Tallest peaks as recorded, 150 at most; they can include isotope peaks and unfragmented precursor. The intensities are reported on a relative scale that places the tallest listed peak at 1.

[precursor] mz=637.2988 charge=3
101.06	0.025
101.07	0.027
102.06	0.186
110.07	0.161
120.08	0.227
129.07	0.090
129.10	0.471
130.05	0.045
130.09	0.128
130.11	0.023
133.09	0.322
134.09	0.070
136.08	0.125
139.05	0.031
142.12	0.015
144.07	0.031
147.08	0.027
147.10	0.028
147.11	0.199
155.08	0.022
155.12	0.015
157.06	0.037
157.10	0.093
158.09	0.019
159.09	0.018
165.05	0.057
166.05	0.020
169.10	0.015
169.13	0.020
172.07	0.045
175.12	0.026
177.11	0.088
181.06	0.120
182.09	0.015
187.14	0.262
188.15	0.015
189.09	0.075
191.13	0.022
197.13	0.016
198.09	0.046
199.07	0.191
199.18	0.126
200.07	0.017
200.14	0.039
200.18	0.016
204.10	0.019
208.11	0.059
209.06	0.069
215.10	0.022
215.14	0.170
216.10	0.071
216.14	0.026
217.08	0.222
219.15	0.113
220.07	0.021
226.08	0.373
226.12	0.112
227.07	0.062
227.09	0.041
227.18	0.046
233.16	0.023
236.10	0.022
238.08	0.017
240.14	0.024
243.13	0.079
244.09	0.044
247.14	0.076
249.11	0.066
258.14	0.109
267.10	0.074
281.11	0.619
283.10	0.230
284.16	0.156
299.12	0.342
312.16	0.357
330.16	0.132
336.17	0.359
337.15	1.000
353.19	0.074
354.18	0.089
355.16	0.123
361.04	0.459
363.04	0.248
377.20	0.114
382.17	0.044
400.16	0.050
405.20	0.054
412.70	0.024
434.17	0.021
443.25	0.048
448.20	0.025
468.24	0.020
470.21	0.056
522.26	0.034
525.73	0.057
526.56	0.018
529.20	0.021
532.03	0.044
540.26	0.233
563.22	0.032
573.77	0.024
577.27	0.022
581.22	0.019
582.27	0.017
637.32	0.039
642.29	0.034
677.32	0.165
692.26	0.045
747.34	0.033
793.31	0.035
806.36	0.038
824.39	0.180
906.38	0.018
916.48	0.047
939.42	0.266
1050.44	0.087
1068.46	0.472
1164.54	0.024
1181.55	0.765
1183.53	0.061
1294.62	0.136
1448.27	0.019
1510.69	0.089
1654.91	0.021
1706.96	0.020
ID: ENGVDTILEDFHYTEK (high, 99%)
PTMs: none | Theoretical neutral mass: 1908.8741 Da | Share of listed intensity explained: 41% | Bond coverage: 11 of 15 | Protein: Phosphatidylinositol/phosphatidylcholine transfer protein (DASC09_051690, A0AAV5QTL2) | Position in protein: 84-99 | Neutral mass: 1908.875 Da
Fragment ions:
102.06 a(1)
110.07 immonium H
120.08 immonium F
129.10 y(1)-H2O
130.09 y(1)-NH3
130.11 y(1)-H2O M+1
136.08 immonium Y
147.11 y(1)
216.10 a(2)
226.08 b(2)-H2O
227.07 b(2)-NH3
227.09 b(2)-H2O M+1
244.09 b(2)
258.14 y(2)-H2O
283.10 b(3)-H2O
330.16 y(5)-H2O++
377.20 y(3)
382.17 b(4)-H2O
400.16 int. DFH
412.70 y(6)++
443.25 int. DTIL
448.20 int. FHY
470.21 y(7)++
522.26 y(4)-H2O
525.73 y(8)-H2O++
529.20 int. EDFH
540.26 y(4)
563.22 int. DFHY
582.27 y(9)-H2O++
677.32 y(5)
747.34 y(12)-NH3++
824.39 y(6)
939.42 y(7)
1050.44 y(8)-H2O
1068.46 y(8)
1164.54 y(9)-NH3
1181.55 y(9)
1294.62 y(10)
1510.69 y(12)

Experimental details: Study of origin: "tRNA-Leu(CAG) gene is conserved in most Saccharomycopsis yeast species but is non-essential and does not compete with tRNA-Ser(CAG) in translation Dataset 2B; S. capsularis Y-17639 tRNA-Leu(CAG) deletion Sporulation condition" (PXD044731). Biological source: Saccharomycopsis capsularis. The peptides come from proteins digested with trypsin. MS instrument: Q Exactive. Where isotope peaks gave a fragment's charge, it was converted to its singly charged m/z.